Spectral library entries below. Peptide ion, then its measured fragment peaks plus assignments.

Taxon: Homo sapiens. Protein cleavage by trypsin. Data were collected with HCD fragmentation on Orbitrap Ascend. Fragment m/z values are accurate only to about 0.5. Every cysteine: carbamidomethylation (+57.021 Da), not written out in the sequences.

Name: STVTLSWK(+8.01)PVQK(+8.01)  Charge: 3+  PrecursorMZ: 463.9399
#1 136.1, 246
#2 137.2, 293 y1-H2O+
#3 143.1, 285
#4 171.1, 296 b2-H2O+
#5 173.2, 200
#6 175.1, 191
#7 183.2, 220
#8 185.1, 318
#9 187.1, 211
#10 189.1, 770 b2+
#11 201.1, 440
#12 215.1, 304
#13 217.1, 486
#14 229.1, 371
#15 296.2, 191
#16 303.2, 668
#17 309.8, 209
#18 363.2, 211
#19 371.5, 187
#20 380.8, 311
#21 410.2, 1000
#22 416.3, 268
#23 444.8, 185 y7++
#24 479.2, 503 y4+
#25 505.3, 356 b9++
#26 528.5, 204
#27 551.9, 374 y9++
#28 615.4, 216 y5+
#29 618.4, 472 b11++
#30 620.4, 450
#31 657.4, 296
#32 689.4, 517
#33 690.4, 190
#34 760.5, 478
#35 761.4, 297
#36 770.5, 436
#37 831.5, 426
#38 832.5, 262
#39 888.6, 330 y7+
#40 945.6, 210
Confidence in the match: 0.99

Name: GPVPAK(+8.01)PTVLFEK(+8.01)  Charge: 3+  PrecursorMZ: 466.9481
#1 129.1, 87
#2 136.1, 187
#3 137.1, 601 y1-H2O+ or b2-H2O+
#4 141.1, 136
#5 143.0, 299
#6 155.0, 507 y1+ or b2+
#7 159.1, 148
#8 169.1, 209
#9 173.1, 74
#10 185.1, 88
#11 208.1, 147
#12 252.1, 72
#13 254.2, 100 b3+
#14 261.1, 77
#15 266.1, 80 y2-H2O+
#16 284.1, 82 y2+
#17 298.1, 96
#18 305.2, 117
#19 306.1, 124
#20 340.2, 101
#21 383.3, 73
#22 411.3, 97
#23 421.2, 111 y7++
#24 431.2, 162 y3+
#25 440.5, 82
#26 441.5, 128
#27 450.5, 100
#28 480.3, 77 y8-H2O++
#29 489.3, 182 y8++
#30 544.4, 127 y4+
#31 573.3, 516 y10++
#32 599.4, 272
#33 687.4, 77
#34 744.5, 78 y6+
#35 762.5, 109
#36 823.5, 72 y7-H2O+
#37 841.6, 1000 y7+
#38 842.5, 105 y7+ iso1
#39 977.7, 142 y8+
#40 1048.7, 130 y9+
Confidence in the match: 0.99

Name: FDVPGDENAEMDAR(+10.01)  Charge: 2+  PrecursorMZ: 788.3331
#1 163.1, 190
#2 185.1, 134 y1+
#3 191.1, 223
#4 212.1, 105
#5 256.1, 281 y2+
#6 263.1, 241 b2+
#7 269.1, 115
#8 270.1, 97
#9 290.0, 674
#10 299.1, 259
#11 364.1, 199
#12 382.1, 178
#13 386.2, 555
#14 403.2, 377
#15 407.2, 93
#16 472.2, 172
#17 490.3, 167
#18 499.3, 512
#19 502.2, 106 y4+
#20 514.2, 89
#21 559.3, 103 y10++
#22 584.7, 100
#23 598.4, 499
#24 607.7, 753 y11++
#25 618.4, 129
#26 631.3, 107 y5+ or b6+
#27 657.4, 96 y12++
#28 665.5, 100
#29 666.6, 651
#30 667.3, 1000
#31 745.5, 910
#32 770.5, 226
#33 771.5, 257
#34 816.4, 185 y7+
#35 945.4, 114 y8+ or b9+
#36 959.4, 90
#37 1060.5, 122 y9+
#38 1117.5, 225 y10+
#39 1214.5, 742 y11+
#40 1236.6, 127
Confidence in the match: 0.99